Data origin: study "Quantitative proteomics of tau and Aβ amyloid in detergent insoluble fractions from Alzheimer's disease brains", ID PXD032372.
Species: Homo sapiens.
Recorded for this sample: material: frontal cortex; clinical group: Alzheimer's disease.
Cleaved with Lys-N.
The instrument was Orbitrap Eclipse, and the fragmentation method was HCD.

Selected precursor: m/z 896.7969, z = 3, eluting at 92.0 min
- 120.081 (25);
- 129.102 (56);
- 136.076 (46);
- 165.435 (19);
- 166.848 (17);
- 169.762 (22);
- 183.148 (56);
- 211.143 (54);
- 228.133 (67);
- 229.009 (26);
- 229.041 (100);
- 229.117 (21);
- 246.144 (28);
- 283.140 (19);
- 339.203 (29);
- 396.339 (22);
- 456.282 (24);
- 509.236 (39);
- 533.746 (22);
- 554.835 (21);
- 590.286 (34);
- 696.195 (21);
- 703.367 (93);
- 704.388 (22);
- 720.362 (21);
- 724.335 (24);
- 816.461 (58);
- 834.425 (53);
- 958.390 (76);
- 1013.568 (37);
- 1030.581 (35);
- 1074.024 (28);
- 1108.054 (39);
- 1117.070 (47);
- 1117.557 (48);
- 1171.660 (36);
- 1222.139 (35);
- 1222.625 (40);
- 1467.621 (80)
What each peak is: y2 +QV at 246.144 | y4 +PL at 456.282 | y9 at 1013.568 | y11 +SA at 1171.660 | b5 at 590.286 | b6 +I at 703.367 | b7 +L at 816.461 | b9 +TI at 1030.581 | b21²⁺ at 1117.070 | b23²⁺ +PL at 1222.139 | y2-H2O at 228.133 | y2-NH3 at 229.117 | b21-H2O²⁺ at 1108.054 | internal PLQ at 339.203 | immonium F at 120.081
Peptide: KENFAILTIDGDEASAVRTNSPLQV
Match probability: 90%
Alternative assignments: none found
PTMs: none
Precursor error: -2.9 ppm
Matched intensity: 40%
Protein match: Contactin-associated protein-like 2 (CNTNAP2, Q9UHC6)
Position in protein: 466-490
Taxon: Homo sapiens
Order not fixed by the main ion series: K1-A5, T8-I9, D10-A14, S15-A16, V17-S21, P22-L23, Q24-V25